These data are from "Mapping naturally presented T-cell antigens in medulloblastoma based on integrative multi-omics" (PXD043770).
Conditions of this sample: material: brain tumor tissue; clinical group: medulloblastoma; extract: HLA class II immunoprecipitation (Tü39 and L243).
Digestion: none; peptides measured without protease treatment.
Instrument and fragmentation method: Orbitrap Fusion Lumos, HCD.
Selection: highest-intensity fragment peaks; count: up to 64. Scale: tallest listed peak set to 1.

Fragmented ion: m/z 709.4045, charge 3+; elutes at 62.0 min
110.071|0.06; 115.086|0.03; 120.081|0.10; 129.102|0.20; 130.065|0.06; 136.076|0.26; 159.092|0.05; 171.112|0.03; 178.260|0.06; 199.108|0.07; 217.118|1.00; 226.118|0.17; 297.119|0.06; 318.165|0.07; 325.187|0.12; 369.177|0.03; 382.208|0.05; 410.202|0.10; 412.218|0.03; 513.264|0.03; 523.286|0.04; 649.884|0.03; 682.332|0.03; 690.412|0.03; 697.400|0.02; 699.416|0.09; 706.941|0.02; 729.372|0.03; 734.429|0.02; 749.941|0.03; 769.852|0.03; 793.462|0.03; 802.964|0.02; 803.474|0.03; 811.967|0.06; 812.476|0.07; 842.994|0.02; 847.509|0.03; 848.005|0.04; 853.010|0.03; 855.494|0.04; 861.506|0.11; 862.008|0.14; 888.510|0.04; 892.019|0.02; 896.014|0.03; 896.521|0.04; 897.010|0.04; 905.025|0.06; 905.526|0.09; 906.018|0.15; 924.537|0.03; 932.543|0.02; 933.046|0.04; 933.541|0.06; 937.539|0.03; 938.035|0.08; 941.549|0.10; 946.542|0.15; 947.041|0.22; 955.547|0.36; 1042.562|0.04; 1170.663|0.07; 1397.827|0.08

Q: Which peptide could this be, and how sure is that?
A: (pyro)-QNALLVRYTKKVPQVSTPT [0.99]

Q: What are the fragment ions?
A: 136.076 -> immonium Y, 199.108 -> y2-H2O, 217.118 -> y2, 226.118 -> PQ internal, 297.119 -> b3, 318.165 -> y3, 325.187 -> VPQ internal, 382.208 -> a4, 410.202 -> b4, 412.218 -> PQVS internal, 513.264 -> PQVST internal, 523.286 -> b5, 649.884 -> b11 2+, 690.412 -> b12-H2O 2+, 699.416 -> b12 2+, 729.372 -> y7, 793.462 -> y14-H2O 2+, 802.964 -> b14-H2O 2+, 811.967 -> b14 2+, 812.476 -> b14 2+ M+1, 861.506 -> b15 2+, 862.008 -> b15 2+ M+1, 896.014 -> b16-H2O 2+, 896.521 -> b16-H2O 2+ M+1, 905.025 -> b16 2+, 905.526 -> b16 2+ M+1, 946.542 -> b17-H2O 2+, 947.041 -> b17-NH3 2+, 955.547 -> b17 2+, 1042.562 -> b9, 1170.663 -> b10, 1397.827 -> b12

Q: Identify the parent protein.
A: Albumin (ALB, P02768), residues 428 to 446.

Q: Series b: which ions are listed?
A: b3, b4, b5, b9, b10, b11, b12, b14, b15, b16 and b17.

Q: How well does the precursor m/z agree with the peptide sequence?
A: The mass error is +1.0 ppm, as the calculated m/z is 709.4038.

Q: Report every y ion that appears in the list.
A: y2, y3 and y7.